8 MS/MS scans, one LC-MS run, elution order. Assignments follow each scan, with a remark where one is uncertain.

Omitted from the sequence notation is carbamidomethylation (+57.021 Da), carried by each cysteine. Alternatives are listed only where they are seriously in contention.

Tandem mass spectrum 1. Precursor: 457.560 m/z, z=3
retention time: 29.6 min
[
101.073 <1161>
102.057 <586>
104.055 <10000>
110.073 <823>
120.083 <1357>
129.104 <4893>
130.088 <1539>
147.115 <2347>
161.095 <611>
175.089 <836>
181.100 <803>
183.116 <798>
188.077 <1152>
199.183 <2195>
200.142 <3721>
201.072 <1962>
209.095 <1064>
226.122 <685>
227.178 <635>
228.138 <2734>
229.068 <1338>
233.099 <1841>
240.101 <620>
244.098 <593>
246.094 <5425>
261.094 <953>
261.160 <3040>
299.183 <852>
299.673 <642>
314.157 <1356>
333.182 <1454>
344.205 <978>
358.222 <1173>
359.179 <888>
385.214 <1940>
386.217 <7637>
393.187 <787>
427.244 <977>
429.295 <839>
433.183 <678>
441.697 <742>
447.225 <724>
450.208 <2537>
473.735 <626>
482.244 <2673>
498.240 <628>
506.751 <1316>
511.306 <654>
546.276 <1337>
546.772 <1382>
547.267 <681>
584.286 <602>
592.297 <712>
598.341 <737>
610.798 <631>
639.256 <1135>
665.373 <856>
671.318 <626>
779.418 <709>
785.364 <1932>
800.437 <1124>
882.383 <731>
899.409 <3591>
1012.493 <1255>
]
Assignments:
147.115 y1 +K
261.160 y2 +N
447.225 y4 +AD
584.286 y5 +H
671.318 y6 +S
785.364 y8 +GG
393.187 y8++
899.409 y9 +N
450.208 y9++
1012.493 y10 +I
506.751 y10++
246.094 b2 +MN
359.179 b3 +I
129.104 y1-H2O
130.088 y1-NH3
882.383 y9-NH3
441.697 y9-NH3++
229.068 b2-NH3
199.183 internal II-CO
200.142 internal NI-CO
227.178 internal II
228.138 internal NI
104.055 imm(M)
110.073 imm(H)
Rank 1: MNIINGGSHADNK
Confidence: 99%
Stretches of unproven order: M1-N2, A10-D11

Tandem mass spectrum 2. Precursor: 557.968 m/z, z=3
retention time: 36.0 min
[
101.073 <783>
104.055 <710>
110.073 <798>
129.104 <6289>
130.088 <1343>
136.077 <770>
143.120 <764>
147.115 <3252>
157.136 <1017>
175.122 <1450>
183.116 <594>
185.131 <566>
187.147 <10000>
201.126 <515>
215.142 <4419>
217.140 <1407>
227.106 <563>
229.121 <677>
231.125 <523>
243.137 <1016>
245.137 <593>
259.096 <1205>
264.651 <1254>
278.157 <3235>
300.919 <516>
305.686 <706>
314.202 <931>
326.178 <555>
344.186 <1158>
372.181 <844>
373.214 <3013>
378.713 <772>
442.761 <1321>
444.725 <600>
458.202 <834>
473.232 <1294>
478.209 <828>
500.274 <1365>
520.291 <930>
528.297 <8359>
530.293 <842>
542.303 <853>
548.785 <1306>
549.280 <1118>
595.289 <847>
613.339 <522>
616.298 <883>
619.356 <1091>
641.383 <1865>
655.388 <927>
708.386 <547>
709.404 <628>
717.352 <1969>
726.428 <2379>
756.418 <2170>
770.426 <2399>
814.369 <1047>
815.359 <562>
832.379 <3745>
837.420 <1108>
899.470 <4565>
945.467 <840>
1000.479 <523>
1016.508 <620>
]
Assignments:
147.115 y1 +K
373.214 y3 +PE
616.298 y5 +NE
717.352 y6 +T
832.379 y7 +D
945.467 y8 +L
473.232 y8++
1016.508 y9 +A
542.303 b5
655.388 b6 +L
726.428 b7 +A
528.297 b10++ +LDT
129.104 y1-H2O
130.088 y1-NH3
814.369 y7-H2O
815.359 y7-NH3
709.404 b7-NH3
Rank 1: LKENGLALDTNEPEK as its M+1 isotope
Confidence: 99%
Stretches of unproven order: L1-G5, N11-E12, P13-E14

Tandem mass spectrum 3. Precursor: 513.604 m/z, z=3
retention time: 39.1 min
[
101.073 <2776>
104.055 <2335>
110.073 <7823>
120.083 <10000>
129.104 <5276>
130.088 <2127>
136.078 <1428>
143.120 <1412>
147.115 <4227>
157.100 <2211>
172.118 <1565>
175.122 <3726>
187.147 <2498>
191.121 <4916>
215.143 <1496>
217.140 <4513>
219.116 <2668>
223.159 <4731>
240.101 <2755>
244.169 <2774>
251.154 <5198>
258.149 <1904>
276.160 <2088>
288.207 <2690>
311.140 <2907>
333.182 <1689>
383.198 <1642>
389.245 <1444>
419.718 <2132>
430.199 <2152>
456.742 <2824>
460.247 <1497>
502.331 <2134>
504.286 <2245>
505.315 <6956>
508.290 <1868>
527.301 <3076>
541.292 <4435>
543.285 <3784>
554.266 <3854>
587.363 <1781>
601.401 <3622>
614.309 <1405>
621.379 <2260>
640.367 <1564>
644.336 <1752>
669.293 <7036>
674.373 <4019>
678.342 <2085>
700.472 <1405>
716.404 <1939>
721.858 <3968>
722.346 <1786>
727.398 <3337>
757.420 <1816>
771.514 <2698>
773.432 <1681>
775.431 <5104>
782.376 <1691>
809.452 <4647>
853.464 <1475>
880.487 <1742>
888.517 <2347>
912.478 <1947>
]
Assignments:
175.122 y1 +R
554.266 y4 +TYD
669.293 y5 +D
782.376 y6 +I
215.143 b2 +TI
258.149 b5++ +KN(deam)G
644.336 b6 +E
757.420 b7 +I
187.147 a2
136.078 imm(Y)
Rank 1: TIKN(deam)GEIIDTYDR
Confidence: 95%
Stretches of unproven order: T1-I2, K3-G5, T10-D12

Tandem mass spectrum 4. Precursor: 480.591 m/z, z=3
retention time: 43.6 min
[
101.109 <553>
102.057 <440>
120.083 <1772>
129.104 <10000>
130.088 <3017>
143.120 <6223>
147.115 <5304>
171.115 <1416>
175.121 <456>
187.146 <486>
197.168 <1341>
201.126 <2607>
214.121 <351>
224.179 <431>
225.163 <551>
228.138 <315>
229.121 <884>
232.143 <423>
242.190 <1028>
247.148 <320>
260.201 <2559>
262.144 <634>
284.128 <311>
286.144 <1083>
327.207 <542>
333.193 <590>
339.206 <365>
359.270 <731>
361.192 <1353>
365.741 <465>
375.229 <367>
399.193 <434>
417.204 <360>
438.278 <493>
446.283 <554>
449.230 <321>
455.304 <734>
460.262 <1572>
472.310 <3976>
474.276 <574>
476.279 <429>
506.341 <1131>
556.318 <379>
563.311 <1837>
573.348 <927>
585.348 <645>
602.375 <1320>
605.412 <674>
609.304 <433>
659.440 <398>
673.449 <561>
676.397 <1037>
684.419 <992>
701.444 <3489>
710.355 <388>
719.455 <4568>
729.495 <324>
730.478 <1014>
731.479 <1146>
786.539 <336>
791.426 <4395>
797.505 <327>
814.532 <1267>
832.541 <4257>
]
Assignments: no assignments
Rank 1: no peptide assigned

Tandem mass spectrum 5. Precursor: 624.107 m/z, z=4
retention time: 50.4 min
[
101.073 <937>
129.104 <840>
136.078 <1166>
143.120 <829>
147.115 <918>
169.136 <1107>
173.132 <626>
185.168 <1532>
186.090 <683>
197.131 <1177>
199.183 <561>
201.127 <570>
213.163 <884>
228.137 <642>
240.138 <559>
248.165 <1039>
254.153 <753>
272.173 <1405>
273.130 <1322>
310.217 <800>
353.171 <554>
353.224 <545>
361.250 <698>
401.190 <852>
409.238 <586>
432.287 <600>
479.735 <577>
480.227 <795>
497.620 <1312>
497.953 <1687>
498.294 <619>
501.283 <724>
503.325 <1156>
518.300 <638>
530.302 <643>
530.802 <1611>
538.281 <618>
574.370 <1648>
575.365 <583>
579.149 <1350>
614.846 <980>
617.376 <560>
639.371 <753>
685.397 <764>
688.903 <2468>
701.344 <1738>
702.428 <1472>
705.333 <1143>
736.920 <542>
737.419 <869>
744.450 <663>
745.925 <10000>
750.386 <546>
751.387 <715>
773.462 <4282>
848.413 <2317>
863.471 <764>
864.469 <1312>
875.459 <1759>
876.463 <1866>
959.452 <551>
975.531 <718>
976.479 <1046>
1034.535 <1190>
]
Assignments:
147.115 y1 +K
248.165 y2 +T
361.250 y3 +L
432.287 y4 +A
503.325 y5 +A
702.428 y7 +QA
773.462 y8 +A
501.283 y10++ +PM
228.137 b2 +VQ
639.371 b11++
688.903 b12++ +V
745.925 b13++ +N
497.620 b13+++
129.104 y1-H2O
685.397 y7-NH3
736.920 b13-H2O++
737.419 b13-NH3++
310.217 internal PIV
101.073 imm(Q)
497.953 b13+++ isotope
Rank 1: VQGHTQFIRPIVNPMAQAAALTK as its M+2 isotope
Confidence: 99%
Stretches of unproven order: V1-Q2, G3-I11, P14-M15, Q17-A18

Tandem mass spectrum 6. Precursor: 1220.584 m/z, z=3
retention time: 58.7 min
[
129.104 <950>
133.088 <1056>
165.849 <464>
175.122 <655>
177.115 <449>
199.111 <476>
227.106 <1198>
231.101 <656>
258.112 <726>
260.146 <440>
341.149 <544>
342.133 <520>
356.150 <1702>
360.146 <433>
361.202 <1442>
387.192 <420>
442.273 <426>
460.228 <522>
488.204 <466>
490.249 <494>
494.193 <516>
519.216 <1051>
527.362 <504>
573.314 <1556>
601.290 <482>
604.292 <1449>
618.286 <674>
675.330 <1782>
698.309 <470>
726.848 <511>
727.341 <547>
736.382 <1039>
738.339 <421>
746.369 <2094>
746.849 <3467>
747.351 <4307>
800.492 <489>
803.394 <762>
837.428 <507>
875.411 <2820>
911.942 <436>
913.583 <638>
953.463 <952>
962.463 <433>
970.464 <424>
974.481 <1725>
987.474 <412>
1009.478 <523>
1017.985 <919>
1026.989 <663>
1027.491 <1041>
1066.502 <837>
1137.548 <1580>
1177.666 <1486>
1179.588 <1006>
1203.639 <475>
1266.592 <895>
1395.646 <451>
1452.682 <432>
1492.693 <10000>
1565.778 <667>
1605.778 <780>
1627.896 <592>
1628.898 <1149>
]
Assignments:
175.122 y1 +R
361.202 y2 +W
490.249 y3 +E
604.292 y4 +N
675.330 y5 +A
746.369 y6 +A
875.411 y7 +E
974.481 y8 +V
1137.548 y9 +Y
1266.592 y10 +E
1395.646 y11 +E
1492.693 y12 +P
746.849 y12++
1605.778 y13 +I
803.394 y13++
260.146 b2 +MK
460.228 b4 +AE
573.314 b5 +I
736.382 b6 +Y
837.428 b7 +T
1066.502 b9 +ND
1179.588 b10 +L
1452.682 b13 +GTD
726.848 b13++
1565.778 b14 +I
911.942 b16++ +QE
962.463 b17++ +T
1026.989 b18++ +E
738.339 y12-NH3++
953.463 b17-H2O++
1017.985 b18-H2O++
199.111 internal PE-CO
227.106 internal PE
231.101 internal ET
258.112 internal QE
342.133 internal ETE-H2O
356.150 internal PEE
360.146 internal ETE
387.192 internal DLGT
442.273 internal KAEI
488.204 internal QETE
494.193 internal YTND
519.216 internal PEEY
618.286 internal PEEYV
747.351 y12++ isotope
1027.491 b18++ isotope
Rank 1: MKAEIYTNDLGTDIQETEIPEEYVEAANEWR as its M+2 isotope
Confidence: 98%
Stretches of unproven order: M1-K2, A3-E4, N8-D9, G11-D13, Q15-E16

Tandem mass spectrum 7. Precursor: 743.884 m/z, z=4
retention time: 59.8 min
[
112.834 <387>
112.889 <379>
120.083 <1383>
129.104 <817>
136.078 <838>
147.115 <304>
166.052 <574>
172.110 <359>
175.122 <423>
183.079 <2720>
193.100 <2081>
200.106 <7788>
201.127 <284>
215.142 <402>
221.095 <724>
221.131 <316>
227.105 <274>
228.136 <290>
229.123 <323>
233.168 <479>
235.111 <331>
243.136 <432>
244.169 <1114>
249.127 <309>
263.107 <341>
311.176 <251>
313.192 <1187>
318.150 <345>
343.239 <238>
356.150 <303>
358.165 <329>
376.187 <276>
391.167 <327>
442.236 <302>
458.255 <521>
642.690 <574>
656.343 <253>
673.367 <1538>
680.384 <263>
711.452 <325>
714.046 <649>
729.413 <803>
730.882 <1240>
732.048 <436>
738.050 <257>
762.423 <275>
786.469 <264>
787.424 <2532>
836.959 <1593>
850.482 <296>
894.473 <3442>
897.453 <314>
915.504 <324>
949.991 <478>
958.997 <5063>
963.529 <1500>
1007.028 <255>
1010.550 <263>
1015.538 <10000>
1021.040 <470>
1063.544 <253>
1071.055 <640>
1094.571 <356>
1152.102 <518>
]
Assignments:
147.115 y1 +K
244.169 y2 +P
762.423 y6
729.413 y12++
850.482 y14++ +EL
963.529 y16++ +PE
642.690 y16+++
1021.040 y17++ +D
1094.571 y18++ +F
1152.102 y19++ +D
221.095 b2 +GY
129.104 y1-H2O
391.167 b4-H2O
193.100 a2
120.083 imm(F)
136.078 imm(Y)
Rank 1: GYSTFLDFDPEELPEKDLLEFNKPK as its M+1 isotope
Confidence: 90%
Stretches of unproven order: G1-Y2, S3-L6, P10-E11, E12-L13, P14-L19, E20-K23

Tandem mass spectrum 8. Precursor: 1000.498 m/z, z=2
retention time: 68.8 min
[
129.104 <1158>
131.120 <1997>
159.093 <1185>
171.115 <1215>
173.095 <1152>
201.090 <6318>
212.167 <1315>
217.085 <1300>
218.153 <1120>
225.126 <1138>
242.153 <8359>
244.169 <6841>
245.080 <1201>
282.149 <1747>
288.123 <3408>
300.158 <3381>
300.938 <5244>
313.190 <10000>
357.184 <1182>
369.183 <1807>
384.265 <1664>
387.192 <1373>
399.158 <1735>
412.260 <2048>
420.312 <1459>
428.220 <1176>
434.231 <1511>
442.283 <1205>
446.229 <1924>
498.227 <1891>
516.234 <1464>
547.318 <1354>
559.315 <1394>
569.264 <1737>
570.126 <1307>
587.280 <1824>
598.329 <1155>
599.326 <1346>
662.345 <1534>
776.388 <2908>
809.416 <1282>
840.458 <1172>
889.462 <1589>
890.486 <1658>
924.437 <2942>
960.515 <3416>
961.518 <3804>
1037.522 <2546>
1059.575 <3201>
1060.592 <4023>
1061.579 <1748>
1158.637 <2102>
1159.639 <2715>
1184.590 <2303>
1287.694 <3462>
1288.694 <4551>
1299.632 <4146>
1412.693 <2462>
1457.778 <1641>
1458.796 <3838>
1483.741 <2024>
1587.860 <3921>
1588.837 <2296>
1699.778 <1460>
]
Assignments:
244.169 y2 +PK
446.229 y4 +SD
559.315 y5 +L
809.416 y7 +SY
924.437 y8 +D
1037.522 y9 +I
1184.590 y10 +F
1299.632 y11 +D
1412.693 y12 +L
1483.741 y13 +A
1699.778 y15 +SE
201.090 b2 +EA
300.158 b3 +V
387.192 b4 +S
516.234 b5 +E
587.280 b6 +A
129.104 y1-H2O
428.220 y4-H2O
282.149 b3-H2O
369.183 b4-H2O
498.227 b5-H2O
569.264 b6-H2O
173.095 a2
288.123 internal SEA
Rank 1: EAVSEALDFIDSYLSDPK as its M+1 isotope
Confidence: 99%
Stretches of unproven order: E1-A2, S12-Y13, S15-D16, P17-K18

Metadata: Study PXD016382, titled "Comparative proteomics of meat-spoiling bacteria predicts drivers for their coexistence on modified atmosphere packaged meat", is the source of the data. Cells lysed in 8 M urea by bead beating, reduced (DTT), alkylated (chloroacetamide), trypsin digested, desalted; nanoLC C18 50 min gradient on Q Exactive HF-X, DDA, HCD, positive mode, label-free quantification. Sample conditions: material: bacterial cells; medium: meat simulation medium; time: exponential growth phase. The peptides come from proteins digested with trypsin. The mass spectrometer used was Q Exactive HF-X, with HCD as the fragmentation method.